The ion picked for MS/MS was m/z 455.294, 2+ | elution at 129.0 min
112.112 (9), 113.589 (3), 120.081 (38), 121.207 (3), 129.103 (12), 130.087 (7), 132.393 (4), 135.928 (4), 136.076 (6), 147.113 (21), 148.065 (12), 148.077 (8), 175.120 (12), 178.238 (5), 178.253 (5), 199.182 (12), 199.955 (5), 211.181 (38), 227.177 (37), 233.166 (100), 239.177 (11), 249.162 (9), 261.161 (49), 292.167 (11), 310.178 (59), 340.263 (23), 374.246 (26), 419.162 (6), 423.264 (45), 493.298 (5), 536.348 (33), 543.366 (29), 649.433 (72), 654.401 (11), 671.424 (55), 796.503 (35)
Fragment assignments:
y(1)	147.113
y(2)	310.178
y(3)	423.264
y(4)	536.348
y(5)	649.433
y(6)	796.503
b(2)	261.161
b(3)	374.246
y(1)-H2O	129.103
y(1)-NH3	130.087
y(2)-H2O	292.167
a(2)	233.166
internal II-CO	199.182
internal II	227.177
internal IIL	340.263
imm F	120.081
imm Y	136.076
Plausible peptides:
1. LFIILYK: 98%
Modifications: none
Calculated mass: 908.5735 Da
Share of listed intensity explained: 71%
Backbone bonds with an ion: 6 of 6
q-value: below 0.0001
Precursor neutral mass: 908.573 Da
Order not fixed by the main ion series: none

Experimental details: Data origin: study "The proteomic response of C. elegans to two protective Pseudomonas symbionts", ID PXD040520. Taxon: Caenorhabditis elegans. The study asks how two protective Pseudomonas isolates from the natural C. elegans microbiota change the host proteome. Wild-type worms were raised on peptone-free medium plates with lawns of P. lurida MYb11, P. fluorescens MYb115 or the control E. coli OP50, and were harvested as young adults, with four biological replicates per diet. Sample conditions: material: whole body; genotype: wild type; treatment: Pseudomonas lurida MYb11; time: 12 h post L4 (young adult); medium: peptone-free medium plates. Enzyme used for proteolysis: trypsin. Mass spectrometer: Orbitrap Fusion Lumos. Fragmentation method: HCD.